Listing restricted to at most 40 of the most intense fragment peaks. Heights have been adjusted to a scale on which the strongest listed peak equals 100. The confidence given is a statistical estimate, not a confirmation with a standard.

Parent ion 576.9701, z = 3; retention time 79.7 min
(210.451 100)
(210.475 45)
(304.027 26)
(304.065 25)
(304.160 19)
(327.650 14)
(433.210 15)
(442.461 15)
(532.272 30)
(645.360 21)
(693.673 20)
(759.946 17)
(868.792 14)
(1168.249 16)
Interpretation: QALSALEEELLVEER (highly likely)
Modifications: none; Molecular formula: C74H125N19O28; Calculated monoisotopic mass: 1727.8941 Da; Precursor mass error: -3.3 ppm; Share of listed intensity explained: 22%; Backbone bonds with an ion: 4 of 14; Source protein: Thioredoxin domain-containing protein (TGME49_269950, S8EY87); Neutral mass: 1727.888 Da; Stretches of unproven order: Q1-L10, E14-R15
Assigned peaks:
mz,ion
304.160,y2
433.210,y3
532.272,y4
645.360,y5

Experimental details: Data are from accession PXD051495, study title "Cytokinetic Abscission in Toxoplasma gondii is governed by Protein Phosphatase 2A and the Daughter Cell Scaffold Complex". The sample is from Toxoplasma gondii. Proteolysis was carried out with trypsin. The peptides were measured on Q Exactive HF.